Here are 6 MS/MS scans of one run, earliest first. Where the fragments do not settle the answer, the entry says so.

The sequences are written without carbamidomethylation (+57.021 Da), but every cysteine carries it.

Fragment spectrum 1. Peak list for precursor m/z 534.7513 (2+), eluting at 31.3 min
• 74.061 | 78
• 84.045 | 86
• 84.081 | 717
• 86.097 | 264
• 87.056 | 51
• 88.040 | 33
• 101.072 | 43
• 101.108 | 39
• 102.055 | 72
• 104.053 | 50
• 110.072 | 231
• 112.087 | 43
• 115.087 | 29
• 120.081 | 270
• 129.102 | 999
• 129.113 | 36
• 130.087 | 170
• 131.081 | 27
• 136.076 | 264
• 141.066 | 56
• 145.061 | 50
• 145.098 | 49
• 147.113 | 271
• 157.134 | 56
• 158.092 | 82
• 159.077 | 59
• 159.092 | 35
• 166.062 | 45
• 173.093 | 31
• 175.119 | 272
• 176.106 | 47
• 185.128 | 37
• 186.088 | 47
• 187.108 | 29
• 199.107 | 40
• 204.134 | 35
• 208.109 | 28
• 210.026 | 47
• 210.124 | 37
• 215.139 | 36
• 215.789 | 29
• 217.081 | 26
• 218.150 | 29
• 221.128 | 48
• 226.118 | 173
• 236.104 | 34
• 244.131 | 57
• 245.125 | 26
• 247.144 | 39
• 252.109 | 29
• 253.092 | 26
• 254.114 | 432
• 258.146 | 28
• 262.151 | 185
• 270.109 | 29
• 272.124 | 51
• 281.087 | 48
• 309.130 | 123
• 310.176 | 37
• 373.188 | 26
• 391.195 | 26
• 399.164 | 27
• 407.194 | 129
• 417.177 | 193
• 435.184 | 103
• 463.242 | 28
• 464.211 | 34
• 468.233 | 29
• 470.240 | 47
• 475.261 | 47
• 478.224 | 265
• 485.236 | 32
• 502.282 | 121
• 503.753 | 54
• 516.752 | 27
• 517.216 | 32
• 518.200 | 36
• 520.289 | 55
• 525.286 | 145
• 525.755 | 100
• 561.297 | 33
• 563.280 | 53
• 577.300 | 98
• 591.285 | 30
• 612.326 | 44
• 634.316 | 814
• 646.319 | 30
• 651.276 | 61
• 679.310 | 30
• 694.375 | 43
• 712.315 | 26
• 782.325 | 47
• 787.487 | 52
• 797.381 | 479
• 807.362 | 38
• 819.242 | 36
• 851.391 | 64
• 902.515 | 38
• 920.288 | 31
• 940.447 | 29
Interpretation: (fo)-DKYGVSESR [85%]
Error: -0.3 ppm
Bonds covered: 8 of 8
Organism: Segatella baroniae
Precursor neutral mass: 1067.488 Da
Ion assignments: 84.045 -> imm E-H2O, 84.081 -> imm K-NH3, 88.040 -> imm D, 101.108 -> imm K, 102.055 -> imm E, 112.087 -> imm R-NH3, 129.113 -> imm R, 136.076 -> imm Y, 158.092 -> y1-NH3, 175.119 -> y1, 244.131 -> a2, 245.125 -> y2-NH3, 254.114 -> b2-H2O, 262.151 -> y2, 272.124 -> b2, 373.188 -> y3-H2O, 391.195 -> y3, 407.194 -> a3, 417.177 -> b3-H2O, 435.184 -> b3, 463.242 -> y8++, 478.224 -> y4, 525.755 -> p-H2O++, 563.280 -> a5, 577.300 -> y5, 591.285 -> b5, 634.316 -> y6, 797.381 -> y7, 807.362 -> b7

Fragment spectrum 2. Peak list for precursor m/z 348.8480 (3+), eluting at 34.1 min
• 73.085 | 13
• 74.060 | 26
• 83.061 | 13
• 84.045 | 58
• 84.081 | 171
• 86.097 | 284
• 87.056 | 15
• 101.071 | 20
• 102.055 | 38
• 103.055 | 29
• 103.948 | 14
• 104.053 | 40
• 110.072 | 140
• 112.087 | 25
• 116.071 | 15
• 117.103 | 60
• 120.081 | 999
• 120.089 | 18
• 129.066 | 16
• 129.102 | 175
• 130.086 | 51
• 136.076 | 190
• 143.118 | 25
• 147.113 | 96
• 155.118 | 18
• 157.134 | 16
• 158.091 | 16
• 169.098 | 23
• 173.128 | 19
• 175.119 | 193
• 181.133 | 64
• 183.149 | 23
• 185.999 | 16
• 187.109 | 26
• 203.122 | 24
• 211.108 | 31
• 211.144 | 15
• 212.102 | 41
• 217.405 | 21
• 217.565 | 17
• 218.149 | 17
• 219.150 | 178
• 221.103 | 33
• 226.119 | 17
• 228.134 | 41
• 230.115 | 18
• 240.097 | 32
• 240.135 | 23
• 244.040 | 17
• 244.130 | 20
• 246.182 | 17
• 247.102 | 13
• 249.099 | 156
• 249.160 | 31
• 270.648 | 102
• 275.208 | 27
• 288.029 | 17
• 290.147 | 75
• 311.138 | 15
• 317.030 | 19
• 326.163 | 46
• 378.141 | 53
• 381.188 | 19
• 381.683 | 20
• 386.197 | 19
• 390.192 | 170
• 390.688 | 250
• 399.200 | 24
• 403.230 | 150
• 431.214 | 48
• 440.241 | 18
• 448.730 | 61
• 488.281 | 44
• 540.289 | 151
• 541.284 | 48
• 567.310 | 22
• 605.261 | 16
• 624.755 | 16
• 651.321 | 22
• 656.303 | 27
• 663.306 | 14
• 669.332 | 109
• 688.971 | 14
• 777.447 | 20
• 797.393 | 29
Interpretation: FVQEHLDR selected as M+1 [99%]
Bonds covered: 7 of 7
Organism: Segatella baroniae
Precursor neutral mass: 1043.522 Da (M+1 peak)
Ion assignments: 84.045 -> imm E-H2O, 86.097 -> imm L/I, 101.071 -> imm Q, 102.055 -> imm E, 110.072 -> imm H, 112.087 -> imm R-NH3, 120.081 -> imm F, 158.091 -> y1-NH3, 175.119 -> y1, 219.150 -> a2, 228.134 -> internal VQ, 270.648 -> y4++, 290.147 -> y2, 326.163 -> y5-H2O++, 390.192 -> y6-H2O++, 390.688 -> y6-NH3++, 399.200 -> y6++, 403.230 -> y3, 448.730 -> y7++, 540.289 -> y4, 651.321 -> y5-H2O, 669.332 -> y5, 797.393 -> y6

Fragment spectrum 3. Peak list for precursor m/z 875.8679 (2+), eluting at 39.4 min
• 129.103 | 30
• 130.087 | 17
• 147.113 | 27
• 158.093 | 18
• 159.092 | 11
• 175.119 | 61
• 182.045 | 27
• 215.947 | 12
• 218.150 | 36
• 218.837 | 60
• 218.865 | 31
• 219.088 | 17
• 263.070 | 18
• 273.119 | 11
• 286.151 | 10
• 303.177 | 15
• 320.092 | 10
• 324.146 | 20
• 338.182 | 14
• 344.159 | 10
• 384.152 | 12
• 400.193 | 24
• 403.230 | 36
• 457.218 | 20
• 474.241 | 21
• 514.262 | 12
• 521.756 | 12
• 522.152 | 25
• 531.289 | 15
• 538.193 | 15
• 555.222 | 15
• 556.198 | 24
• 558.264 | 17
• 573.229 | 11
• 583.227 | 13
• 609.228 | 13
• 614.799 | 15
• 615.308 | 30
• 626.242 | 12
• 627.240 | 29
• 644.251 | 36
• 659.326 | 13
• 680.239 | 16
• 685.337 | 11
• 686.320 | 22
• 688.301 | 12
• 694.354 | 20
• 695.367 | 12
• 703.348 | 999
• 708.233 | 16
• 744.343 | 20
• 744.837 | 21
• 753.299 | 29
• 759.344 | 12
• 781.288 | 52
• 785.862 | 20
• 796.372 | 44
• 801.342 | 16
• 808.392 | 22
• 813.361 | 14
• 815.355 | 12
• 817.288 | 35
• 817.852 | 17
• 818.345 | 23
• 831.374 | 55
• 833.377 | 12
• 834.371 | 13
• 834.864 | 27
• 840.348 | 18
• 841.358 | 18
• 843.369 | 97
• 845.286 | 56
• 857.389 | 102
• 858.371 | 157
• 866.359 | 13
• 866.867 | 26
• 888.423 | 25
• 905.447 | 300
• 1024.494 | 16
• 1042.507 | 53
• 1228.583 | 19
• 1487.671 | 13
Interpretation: DM(ox)GSDWHPNYQGQAK selected as M+1 [99%]
Bonds covered: 12 of 14
Organism: Segatella baroniae
Precursor neutral mass: 1749.721 Da (M+1 peak)
Ion assignments: 129.103 -> y1-H2O, 130.087 -> y1-NH3, 147.113 -> y1, 159.092 -> imm W, 218.150 -> y2, 263.070 -> b2, 320.092 -> b3, 403.230 -> y4, 514.262 -> y5-NH3, 521.756 -> y9++, 522.152 -> b5, 531.289 -> y5, 614.799 -> y10++, 680.239 -> a6, 688.301 -> internal PNYQGQ, 694.354 -> y6, 708.233 -> b6, 744.343 -> y13++, 781.288 -> b7-CH4SO, 785.862 -> y14-CH4SO++, 808.392 -> y7, 817.852 -> y14++, 843.369 -> p-CH4SO++, 845.286 -> b7, 866.359 -> p-H2O++, 866.867 -> p-NH3++, 888.423 -> y8-NH3, 905.447 -> y8, 1042.507 -> y9, 1228.583 -> y10, 1487.671 -> y13

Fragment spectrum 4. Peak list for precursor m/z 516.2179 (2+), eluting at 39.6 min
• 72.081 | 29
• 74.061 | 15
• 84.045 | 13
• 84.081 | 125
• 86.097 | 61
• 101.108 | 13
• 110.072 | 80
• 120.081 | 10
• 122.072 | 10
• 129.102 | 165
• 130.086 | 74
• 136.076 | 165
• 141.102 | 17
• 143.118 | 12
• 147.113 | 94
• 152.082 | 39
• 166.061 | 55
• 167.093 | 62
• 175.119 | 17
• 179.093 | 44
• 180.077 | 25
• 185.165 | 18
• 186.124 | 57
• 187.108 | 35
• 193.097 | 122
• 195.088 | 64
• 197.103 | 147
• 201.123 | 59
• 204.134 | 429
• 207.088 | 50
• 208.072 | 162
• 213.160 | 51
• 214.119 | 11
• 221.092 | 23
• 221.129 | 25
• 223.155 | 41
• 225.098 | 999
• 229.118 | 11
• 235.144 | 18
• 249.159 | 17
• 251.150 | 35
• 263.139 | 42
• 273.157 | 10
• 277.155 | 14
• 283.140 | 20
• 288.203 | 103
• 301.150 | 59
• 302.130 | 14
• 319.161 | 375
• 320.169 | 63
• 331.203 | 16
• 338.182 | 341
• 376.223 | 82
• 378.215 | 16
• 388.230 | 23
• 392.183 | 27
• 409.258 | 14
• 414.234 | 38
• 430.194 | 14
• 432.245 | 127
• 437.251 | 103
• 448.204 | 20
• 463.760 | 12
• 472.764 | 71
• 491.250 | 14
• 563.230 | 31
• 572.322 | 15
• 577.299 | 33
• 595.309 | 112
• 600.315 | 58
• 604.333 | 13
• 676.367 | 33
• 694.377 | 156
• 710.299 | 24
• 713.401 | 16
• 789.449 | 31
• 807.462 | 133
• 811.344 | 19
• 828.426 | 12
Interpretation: GYTFDEN(deam)GK [99%]
Error: -3.0 ppm
Bonds covered: 7 of 8
Organism: Segatella baroniae
Precursor neutral mass: 1030.421 Da
Ion assignments: 74.061 -> imm T, 84.045 -> imm E-H2O, 84.081 -> imm K-NH3, 101.108 -> imm K, 120.081 -> imm F, 129.102 -> y1-H2O, 130.086 -> y1-NH3, 136.076 -> imm Y, 147.113 -> y1, 186.124 -> y2-H2O, 187.108 -> y2-NH3, 193.097 -> a2, 204.134 -> y2, 221.092 -> b2, 301.150 -> y3-H2O, 319.161 -> y3, 430.194 -> y4-H2O, 448.204 -> y4, 563.230 -> y5, 710.299 -> y6, 811.344 -> y7

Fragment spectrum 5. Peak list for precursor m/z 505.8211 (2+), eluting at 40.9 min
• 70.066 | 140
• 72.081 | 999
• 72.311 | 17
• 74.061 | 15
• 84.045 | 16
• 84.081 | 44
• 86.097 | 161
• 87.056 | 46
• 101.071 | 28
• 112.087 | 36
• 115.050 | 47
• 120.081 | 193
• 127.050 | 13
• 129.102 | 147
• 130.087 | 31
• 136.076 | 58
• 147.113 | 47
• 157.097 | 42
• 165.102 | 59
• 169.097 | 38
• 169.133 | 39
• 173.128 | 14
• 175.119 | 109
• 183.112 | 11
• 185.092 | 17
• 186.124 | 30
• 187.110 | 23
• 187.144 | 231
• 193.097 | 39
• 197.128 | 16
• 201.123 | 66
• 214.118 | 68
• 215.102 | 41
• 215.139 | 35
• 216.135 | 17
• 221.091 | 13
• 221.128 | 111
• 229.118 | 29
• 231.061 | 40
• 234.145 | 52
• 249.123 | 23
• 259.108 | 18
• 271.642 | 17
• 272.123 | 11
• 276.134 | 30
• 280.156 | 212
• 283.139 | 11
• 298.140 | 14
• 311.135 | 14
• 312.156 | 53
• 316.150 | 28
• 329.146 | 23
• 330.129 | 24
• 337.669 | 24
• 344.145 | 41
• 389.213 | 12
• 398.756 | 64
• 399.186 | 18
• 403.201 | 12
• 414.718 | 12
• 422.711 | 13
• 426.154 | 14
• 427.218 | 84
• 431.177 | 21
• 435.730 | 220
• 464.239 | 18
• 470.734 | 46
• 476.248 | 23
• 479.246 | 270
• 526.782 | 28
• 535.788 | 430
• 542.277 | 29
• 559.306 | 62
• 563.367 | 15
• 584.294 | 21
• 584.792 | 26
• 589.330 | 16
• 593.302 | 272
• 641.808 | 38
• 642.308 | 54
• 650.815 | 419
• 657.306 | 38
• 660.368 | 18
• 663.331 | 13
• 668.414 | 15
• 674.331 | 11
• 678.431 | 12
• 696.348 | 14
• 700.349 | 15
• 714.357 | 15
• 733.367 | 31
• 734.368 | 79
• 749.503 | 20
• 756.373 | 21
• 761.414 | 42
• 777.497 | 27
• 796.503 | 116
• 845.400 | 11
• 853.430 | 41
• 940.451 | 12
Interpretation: no reliable match
Precursor neutral mass: 1009.628 Da

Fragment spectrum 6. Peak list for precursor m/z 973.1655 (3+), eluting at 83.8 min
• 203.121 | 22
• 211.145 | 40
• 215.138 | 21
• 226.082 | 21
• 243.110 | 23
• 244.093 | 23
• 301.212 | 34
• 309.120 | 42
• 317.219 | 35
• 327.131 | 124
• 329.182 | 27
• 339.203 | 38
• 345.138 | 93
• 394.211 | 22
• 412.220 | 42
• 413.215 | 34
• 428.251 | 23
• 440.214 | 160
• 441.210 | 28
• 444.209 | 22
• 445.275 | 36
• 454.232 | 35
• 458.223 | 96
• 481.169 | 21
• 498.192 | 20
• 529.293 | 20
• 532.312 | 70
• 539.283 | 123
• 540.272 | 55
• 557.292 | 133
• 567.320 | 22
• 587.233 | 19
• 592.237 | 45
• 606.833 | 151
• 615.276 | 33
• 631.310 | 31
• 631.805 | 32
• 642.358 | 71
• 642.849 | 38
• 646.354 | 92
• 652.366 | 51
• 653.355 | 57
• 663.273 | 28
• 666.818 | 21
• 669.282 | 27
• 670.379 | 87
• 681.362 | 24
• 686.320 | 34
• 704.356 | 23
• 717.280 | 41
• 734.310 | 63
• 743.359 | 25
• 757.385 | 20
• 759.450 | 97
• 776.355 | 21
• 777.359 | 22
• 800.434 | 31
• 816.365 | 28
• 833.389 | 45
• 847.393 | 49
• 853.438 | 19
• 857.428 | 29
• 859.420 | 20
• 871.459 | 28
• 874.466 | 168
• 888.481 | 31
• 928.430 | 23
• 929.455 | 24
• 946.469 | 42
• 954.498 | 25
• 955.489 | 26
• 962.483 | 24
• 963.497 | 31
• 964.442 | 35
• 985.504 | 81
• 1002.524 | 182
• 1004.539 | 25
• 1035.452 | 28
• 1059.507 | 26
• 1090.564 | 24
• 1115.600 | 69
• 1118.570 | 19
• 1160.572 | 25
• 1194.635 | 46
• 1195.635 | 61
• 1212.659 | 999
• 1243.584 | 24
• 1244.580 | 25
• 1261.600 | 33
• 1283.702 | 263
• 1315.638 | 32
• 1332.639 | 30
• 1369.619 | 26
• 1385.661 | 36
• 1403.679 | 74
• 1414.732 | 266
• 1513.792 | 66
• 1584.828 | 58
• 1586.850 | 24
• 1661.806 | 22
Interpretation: ENTLVIFASDNGAAVMAPIQDLNSGAGLK selected as M+1 [99%]
Bonds covered: 20 of 28
Organism: Segatella baroniae
Precursor neutral mass: 2916.475 Da (M+1 peak)
Ion assignments: 211.145 -> internal PI, 215.138 -> internal TL, 226.082 -> b2-H2O, 243.110 -> internal NGA, 244.093 -> b2, 317.219 -> y3, 327.131 -> b3-H2O, 329.182 -> internal NTL, 339.203 -> internal PIQ, 345.138 -> b3, 428.251 -> y5-NH3, 440.214 -> b4-H2O, 445.275 -> y5, 454.232 -> internal PIQD, 458.223 -> b4, 532.312 -> y6, 539.283 -> b5-H2O, 540.272 -> b5-NH3, 557.292 -> b5, 606.833 -> y12++, 642.358 -> y13++, 646.354 -> y7, 652.366 -> b6-H2O, 653.355 -> b6-NH3, 670.379 -> b6, 759.450 -> y8, 800.434 -> b7-NH3, 857.428 -> y9-NH3, 871.459 -> b8-NH3, 874.466 -> y9, 888.481 -> b8, 962.483 -> y20-H2O++, 985.504 -> y10-NH3, 1002.524 -> y10, 1115.600 -> y11, 1194.635 -> y12-H2O, 1195.635 -> y12-NH3, 1212.659 -> y12, 1243.584 -> b12-H2O, 1244.580 -> b12-NH3, 1261.600 -> b12, 1283.702 -> y13, 1315.638 -> b13-NH3, 1332.639 -> b13, 1385.661 -> b14-H2O, 1403.679 -> b14, 1414.732 -> y14, 1513.792 -> y15, 1584.828 -> y16

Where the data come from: Derived from Segatella baroniae B14. Prevotella bryantii B14 was grown anaerobically with or without monensin (ethanol vehicle control) and sampled over 72 h for label-free proteomics. The design compares monensin-treated and control cultures across time points, with triplicate cultures. The sample: strain: B14; material: cells; medium: M2-B. Enzyme used for proteolysis: trypsin. Spectra were acquired by HCD fragmentation; the instrument was Q Exactive HF.